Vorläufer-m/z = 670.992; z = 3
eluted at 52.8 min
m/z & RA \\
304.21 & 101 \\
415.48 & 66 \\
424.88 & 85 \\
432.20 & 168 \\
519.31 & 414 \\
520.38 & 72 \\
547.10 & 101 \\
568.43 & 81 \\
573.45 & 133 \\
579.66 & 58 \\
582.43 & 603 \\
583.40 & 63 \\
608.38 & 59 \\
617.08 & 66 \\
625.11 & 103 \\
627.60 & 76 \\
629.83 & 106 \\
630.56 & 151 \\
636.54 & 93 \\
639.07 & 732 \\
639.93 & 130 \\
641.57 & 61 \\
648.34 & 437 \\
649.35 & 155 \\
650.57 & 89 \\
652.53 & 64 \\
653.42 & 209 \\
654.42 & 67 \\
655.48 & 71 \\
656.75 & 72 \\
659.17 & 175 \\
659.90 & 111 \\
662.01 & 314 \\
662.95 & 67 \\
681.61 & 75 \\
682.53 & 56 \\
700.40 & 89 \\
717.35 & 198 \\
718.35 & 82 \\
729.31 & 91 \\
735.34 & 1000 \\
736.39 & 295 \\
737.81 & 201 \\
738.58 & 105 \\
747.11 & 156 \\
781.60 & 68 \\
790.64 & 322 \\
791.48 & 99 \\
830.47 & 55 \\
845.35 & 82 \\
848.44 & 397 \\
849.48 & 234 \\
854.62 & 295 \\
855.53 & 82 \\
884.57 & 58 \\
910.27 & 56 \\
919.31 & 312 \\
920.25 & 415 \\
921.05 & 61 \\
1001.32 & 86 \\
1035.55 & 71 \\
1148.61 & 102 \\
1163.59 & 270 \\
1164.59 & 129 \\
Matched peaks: 304.21 = y2 | 424.88 = y7 2+ | 432.20 = y3 | 519.31 = y4 | 520.38 = y4 iso1 | 547.10 = b10 2+ | 573.45 = b11-H2O 2+ | 582.43 = b11 2+ | 629.83 = b12-H2O 2+ | 639.07 = b12 2+ | 648.34 = y5 | 649.35 = y5 iso1 | 717.35 = y6-H2O | 735.34 = y6 | 736.39 = y6 iso1 | 747.11 = b14 2+ | 790.64 = b15 2+ | 830.47 = y7-H2O | 848.44 = y7 | 849.48 = y7 iso1 | 854.62 = b16 2+ | 919.31 = b17 2+ or y8 | 1163.59 = b11 | 1164.59 = b11 iso1
Best match: KYDGLDGTELAISESQER
Certainty: 0.99
PTMs: none
Elemental formula: C84H135N23O34
Matched intensity: 62%
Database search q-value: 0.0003
Measured neutral mass: 2009.954 Da
Stretches of unproven order: K1-L10, E17-R18

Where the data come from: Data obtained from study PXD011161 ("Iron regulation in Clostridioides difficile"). The sample was prepared from Clostridioides difficile 050-P50-2011. Recorded for this sample: material: cells (cytoplasmic proteome); genotype: wild type; treatment: high iron; dose: 15 µM iron; time: exponential growth phase; medium: Clostridium difficile minimal medium (CDMM). Protein cleavage by trypsin. Instrument: LTQ Orbitrap Elite; fragmentation: CID. Fragment masses are of low resolution, good to about 0.5 m/z.